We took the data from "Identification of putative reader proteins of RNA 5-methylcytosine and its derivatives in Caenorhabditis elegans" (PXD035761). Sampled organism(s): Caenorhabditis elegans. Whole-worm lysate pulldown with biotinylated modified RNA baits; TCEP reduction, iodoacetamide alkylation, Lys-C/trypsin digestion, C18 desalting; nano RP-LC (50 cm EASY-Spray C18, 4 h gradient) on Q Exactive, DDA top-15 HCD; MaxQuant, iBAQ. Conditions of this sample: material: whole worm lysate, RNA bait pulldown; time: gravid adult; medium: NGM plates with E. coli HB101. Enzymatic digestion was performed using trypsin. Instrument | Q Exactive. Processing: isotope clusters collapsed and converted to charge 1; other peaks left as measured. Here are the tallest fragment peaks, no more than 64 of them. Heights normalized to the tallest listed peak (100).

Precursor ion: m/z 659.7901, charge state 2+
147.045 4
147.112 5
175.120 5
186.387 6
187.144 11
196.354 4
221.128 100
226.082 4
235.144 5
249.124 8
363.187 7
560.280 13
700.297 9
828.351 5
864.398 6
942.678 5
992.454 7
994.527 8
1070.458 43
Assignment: TFNQQCFSSEK, probability 99%
Modified residues: none | Chemical formula: C56H83N15O20S | Theoretical neutral mass: 1317.5660 Da | Matched intensity: 69% | Bond coverage: 5 of 10 | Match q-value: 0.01 | Protein match: Acetyl-CoA carboxylase (pod-2, H2L0M0) | Location: 1159-1169 | Measured neutral mass: 1317.566 Da | Order not fixed by the main ion series: T1-F2, N3-Q4, C6-S8, S9-E10
Fragment ions:
221.13	a2
1070.46	y9
700.30	y6
249.12	b2
363.19	y3
828.35	y7
147.11	y1